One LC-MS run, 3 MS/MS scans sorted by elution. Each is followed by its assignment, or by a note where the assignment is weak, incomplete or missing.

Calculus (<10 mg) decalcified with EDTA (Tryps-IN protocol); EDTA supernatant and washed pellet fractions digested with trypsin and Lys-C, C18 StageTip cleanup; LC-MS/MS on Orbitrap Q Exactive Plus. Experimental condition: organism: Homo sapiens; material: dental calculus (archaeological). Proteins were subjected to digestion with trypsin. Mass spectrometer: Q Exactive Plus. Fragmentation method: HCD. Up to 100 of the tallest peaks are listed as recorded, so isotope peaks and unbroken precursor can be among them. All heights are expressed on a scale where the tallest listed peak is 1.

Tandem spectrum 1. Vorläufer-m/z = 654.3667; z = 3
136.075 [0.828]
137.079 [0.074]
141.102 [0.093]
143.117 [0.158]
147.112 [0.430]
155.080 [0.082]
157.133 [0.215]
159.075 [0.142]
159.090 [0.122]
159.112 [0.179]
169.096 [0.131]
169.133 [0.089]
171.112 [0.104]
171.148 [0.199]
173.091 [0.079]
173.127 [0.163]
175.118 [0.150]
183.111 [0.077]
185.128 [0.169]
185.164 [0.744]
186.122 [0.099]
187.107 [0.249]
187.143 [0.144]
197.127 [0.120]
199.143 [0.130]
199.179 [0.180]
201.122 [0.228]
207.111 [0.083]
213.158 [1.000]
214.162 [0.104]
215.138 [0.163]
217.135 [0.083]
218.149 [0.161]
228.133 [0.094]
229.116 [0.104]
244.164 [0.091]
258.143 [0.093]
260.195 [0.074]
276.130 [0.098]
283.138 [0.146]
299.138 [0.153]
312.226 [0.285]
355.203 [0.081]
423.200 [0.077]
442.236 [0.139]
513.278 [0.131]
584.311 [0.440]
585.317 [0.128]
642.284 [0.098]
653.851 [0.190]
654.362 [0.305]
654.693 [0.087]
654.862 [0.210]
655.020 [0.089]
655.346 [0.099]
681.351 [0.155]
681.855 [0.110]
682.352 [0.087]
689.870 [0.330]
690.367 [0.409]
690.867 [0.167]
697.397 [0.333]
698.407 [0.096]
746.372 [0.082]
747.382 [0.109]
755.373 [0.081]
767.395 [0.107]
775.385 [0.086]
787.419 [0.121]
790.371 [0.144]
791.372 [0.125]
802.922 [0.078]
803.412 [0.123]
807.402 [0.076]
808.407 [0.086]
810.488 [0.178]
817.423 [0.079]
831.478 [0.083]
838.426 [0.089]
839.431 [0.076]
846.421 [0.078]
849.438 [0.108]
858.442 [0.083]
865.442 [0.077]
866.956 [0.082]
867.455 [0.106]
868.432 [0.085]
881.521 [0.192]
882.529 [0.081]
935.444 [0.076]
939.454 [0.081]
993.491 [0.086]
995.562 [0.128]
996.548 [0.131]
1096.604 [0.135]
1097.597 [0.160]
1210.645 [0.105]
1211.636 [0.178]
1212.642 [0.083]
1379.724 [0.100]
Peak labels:
- 147.112: y(1)
- 218.149: y(2)
- 355.203: y(3)
- 442.236: y(4)
- 513.278: y(5)
- 584.311: y(6)
- 697.397: y(7)
- 810.488: y(8)
- 881.521: y(9)
- 995.562: y(10)
- 1096.604: y(11)
- 1211.636: y(12)
- 1379.724: y(14)
- 690.367: y(14)(2+)
- 747.382: y(15)(2+)
- 213.158: b(2)
- 312.226: b(3)
- 201.122: y(2)-NH3
- 681.351: y(14)-H2O(2+)
- 767.395: y(16)-NH3(2+)
- 185.164: a(2)
- 654.362: precursor(3+)
- 283.138: internal NPA
- 214.162: b(2) 13C
- 585.317: y(6) 13C
- 654.693: precursor(3+) 13C
- 681.855: y(14)-H2O(2+) 13C
- 682.352: y(14)-H2O(2+) 13C2
- 690.867: y(14)(2+) 13C
- 882.529: y(9) 13C
- 1212.642: y(12) 13C
Likeliest peptide: VLVVGNPAN[Deamidated]TNALIAASHAK
P(correct): 0.55
Alternatives: VLVVGNPANTN[Deamidated]ALIAASHAK, 0.40

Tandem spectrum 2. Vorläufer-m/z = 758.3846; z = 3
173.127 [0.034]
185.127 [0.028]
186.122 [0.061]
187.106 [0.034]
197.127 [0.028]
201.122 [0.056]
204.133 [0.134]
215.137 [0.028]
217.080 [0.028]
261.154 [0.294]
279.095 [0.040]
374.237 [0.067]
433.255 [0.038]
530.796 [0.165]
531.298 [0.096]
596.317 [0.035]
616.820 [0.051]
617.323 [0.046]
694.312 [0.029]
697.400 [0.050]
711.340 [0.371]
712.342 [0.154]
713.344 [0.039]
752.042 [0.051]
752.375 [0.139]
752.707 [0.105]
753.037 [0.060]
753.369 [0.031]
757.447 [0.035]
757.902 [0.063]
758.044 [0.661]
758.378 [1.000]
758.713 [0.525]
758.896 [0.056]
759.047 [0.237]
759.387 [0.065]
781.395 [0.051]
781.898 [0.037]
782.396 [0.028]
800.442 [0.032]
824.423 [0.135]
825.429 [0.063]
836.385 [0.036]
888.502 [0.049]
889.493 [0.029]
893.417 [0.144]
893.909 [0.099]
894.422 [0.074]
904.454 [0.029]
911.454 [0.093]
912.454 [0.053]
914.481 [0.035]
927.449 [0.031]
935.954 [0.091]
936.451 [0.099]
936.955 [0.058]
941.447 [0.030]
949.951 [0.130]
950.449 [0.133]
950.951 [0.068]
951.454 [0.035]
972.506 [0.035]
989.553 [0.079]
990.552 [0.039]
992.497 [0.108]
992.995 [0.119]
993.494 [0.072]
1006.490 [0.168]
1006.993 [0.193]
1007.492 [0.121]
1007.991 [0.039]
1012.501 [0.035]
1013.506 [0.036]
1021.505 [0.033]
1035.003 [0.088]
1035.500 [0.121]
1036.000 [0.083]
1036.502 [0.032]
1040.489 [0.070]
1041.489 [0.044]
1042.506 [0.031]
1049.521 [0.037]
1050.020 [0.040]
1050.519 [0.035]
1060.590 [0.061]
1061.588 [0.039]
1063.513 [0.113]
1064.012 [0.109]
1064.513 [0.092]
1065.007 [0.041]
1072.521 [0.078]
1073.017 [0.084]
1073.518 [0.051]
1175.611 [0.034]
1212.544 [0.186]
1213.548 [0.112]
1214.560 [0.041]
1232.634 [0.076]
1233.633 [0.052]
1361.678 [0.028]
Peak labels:
- 204.133: y(2)
- 261.154: y(3)
- 374.237: y(4)
- 888.502: y(8)
- 989.553: y(9)
- 1060.590: y(10)
- 530.796: y(10)(2+)
- 1175.611: y(11)
- 1232.634: y(12)
- 616.820: y(12)(2+)
- 1361.678: y(13)
- 781.395: y(15)(2+)
- 433.255: b(3)
- 596.317: b(4)
- 711.340: b(5)
- 824.423: b(6)
- 911.454: b(7)
- 1040.489: b(8)
- 1212.544: b(10)
- 836.385: b(14)(2+)
- 949.951: b(16)(2+)
- 1006.490: b(17)(2+)
- 1035.003: b(18)(2+)
- 1063.513: b(19)(2+)
- 186.122: y(2)-H2O
- 187.106: y(2)-NH3
- 694.312: b(5)-NH3
- 1012.501: a(8)
- 752.042: precursor-H2O(3+)
- 752.375: precursor-NH3(3+)
- 758.044: precursor(3+)
- 173.127: internal LS-CO
- 201.122: internal LS
- 217.080: internal SE
- 279.095: internal YD
- 531.298: y(10)(2+) 13C
- 617.323: y(12)(2+) 13C
- 712.342: b(5) 13C
- 713.344: b(5) 13C2
- 752.707: precursor-NH3(3+) 13C
- 753.037: precursor-NH3(3+) 13C2
- 753.369: precursor-NH3(3+) 13C3
- 758.378: precursor(3+) 13C
- 758.713: precursor(3+) 13C2
- 759.047: precursor(3+) 13C3
- 781.898: y(15)(2+) 13C
- 782.396: y(15)(2+) 13C2
- 825.429: b(6) 13C
- 912.454: b(7) 13C
- 950.449: b(16)(2+) 13C
- 950.951: b(16)(2+) 13C2
- 951.454: b(16)(2+) 13C3
- 990.552: y(9) 13C
- 1006.993: b(17)(2+) 13C
- 1007.492: b(17)(2+) 13C2
- 1007.991: b(17)(2+) 13C3
- 1013.506: a(8) 13C
- 1035.500: b(18)(2+) 13C
- 1036.000: b(18)(2+) 13C2
- 1036.502: b(18)(2+) 13C3
- 1041.489: b(8) 13C
- 1061.588: y(10) 13C
- 1064.012: b(19)(2+) 13C
- 1064.513: b(19)(2+) 13C2
- 1065.007: b(19)(2+) 13C3
- 1213.548: b(10) 13C
- 1214.560: b(10) 13C2
- 1233.633: y(12) 13C
Likeliest peptide: RYIYDLSEGDATMRNLLGGK at M+1
P(correct): 0.99
Residues the ladder does not order: R1-I3, M13-R14, N15-L16

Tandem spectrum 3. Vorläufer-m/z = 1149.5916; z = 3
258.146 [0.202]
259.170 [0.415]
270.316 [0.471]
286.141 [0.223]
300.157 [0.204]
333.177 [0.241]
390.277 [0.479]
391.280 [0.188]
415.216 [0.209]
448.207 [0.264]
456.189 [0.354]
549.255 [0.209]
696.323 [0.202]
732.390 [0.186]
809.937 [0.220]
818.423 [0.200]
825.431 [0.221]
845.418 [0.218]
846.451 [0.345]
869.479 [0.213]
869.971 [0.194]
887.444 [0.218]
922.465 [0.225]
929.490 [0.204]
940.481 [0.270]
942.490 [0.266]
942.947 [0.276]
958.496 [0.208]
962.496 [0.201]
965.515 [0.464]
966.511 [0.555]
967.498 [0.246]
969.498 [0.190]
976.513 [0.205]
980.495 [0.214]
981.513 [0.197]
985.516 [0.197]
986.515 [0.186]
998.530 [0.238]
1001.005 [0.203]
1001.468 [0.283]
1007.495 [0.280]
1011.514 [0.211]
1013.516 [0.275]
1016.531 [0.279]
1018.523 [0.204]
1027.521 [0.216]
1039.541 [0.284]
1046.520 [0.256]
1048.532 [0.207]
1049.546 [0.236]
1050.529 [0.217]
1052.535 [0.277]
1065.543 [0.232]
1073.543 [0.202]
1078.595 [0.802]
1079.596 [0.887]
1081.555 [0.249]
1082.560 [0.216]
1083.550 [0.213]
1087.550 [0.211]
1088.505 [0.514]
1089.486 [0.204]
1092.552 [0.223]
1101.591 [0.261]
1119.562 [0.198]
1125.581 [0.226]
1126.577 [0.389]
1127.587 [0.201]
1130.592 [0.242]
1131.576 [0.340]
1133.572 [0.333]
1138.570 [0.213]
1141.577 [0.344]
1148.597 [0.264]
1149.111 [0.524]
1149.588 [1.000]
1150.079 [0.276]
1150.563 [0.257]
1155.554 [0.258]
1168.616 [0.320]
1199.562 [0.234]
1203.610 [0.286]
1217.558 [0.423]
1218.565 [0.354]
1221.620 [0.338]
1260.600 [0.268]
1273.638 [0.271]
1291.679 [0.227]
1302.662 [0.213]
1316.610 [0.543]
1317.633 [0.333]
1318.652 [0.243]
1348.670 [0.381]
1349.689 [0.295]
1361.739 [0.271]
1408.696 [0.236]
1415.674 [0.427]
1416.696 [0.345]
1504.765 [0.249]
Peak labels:
- 333.177: y(3)
- 448.207: y(4)
- 549.255: y(5)
- 696.323: y(6)
- 1001.468: y(9)
- 1088.505: y(10)
- 1217.558: y(11)
- 1316.610: y(12)
- 1415.674: y(13)
- 965.515: b(9)
- 1078.595: b(10)
- 1361.739: b(12)
- 966.511: b(18)(2+)
- 258.146: y(2)-H2O
- 1079.596: b(10) 13C
- 1218.565: y(11) 13C
Likeliest peptide: VLAQRNPADLPWGDLGVEVVVESTGFFTDGEK at M+1
P(correct): 0.85
Residues the ladder does not order: V1-D9, P11-W12, G13-E18, T24-F26, G30-K32